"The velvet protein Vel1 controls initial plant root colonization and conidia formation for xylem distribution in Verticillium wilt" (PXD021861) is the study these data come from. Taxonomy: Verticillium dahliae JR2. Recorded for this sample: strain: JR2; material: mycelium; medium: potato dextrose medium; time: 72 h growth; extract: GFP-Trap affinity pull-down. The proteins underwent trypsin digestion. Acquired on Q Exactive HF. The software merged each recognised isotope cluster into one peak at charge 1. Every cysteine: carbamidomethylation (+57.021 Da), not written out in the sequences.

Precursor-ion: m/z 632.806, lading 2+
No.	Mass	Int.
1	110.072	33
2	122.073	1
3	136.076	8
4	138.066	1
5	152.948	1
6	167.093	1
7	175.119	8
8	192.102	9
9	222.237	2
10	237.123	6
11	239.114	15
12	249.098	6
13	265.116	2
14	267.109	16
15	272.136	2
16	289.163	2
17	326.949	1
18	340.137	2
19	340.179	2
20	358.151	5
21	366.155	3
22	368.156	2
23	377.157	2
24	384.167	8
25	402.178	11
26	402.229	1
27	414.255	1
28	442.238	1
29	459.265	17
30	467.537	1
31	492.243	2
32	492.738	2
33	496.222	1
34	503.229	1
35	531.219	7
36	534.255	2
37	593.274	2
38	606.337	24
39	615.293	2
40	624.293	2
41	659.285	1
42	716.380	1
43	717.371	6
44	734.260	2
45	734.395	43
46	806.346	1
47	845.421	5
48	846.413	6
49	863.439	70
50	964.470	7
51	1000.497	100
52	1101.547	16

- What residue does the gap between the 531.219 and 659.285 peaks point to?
  The gap comes to 128.066. The residue that fits is glutamine (Q), residue mass 128.059.

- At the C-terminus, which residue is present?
  R, arginine.

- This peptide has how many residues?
  10 residues in total.

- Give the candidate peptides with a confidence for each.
  1. YTHEQFGLNR, near certain

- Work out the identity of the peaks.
  110.072	Imm-H
136.076	Imm-Y
175.119	y1
237.123	a2
239.114	int TH
249.098	int HE-H2O
265.116	b2
267.109	int HE
272.136	y2-NH3
289.163	y2
368.156	int THE
384.167	b3-H2O
402.178	b3
442.238	y4-NH3
459.265	y4
492.243	y8-NH3++
503.229	a4
531.219	b4
606.337	y5
624.293	prec-NH3++
659.285	b5
717.371	y6-NH3
734.395	y6
806.346	b6
845.421	y7-H2O
846.413	y7-NH3
863.439	y7
1000.497	y8
1101.547	y9

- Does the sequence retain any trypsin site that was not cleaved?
  No missed cleavages.